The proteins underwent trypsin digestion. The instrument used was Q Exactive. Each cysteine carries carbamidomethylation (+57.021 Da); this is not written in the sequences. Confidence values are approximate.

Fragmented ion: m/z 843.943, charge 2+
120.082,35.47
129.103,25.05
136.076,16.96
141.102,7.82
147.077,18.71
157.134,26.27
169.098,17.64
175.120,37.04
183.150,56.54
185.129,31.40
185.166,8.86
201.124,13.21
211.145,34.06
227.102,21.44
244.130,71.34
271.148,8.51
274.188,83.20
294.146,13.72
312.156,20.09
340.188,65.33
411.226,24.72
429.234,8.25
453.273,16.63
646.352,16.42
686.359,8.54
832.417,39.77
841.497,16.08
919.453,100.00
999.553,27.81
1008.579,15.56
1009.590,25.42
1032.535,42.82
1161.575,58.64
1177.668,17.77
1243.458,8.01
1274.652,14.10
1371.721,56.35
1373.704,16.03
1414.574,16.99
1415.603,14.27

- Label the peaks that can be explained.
  a2 (157.134) | y1 (175.120) | internal-PI-CO (183.150) | b2 (185.129) | internal-IS (201.124) | internal-PI (211.145) | y2 (274.188) | internal-PIE (340.188) | internal-PIEI (453.273) | y6 (646.352) | y13++ (686.359) | y8 (832.417) | y9 (919.453) | y10 (1032.535) | y11 (1161.575) | y12 (1274.652) | y13 (1371.721)

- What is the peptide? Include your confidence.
  ALMPIEISGETVGDVR
Probability: 0.99

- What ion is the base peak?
  The ion at m/z 919.453 is y9, corresponding to the last 9 residues (SGETVGDVR), charge 1+.

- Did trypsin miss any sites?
  Zero missed sites.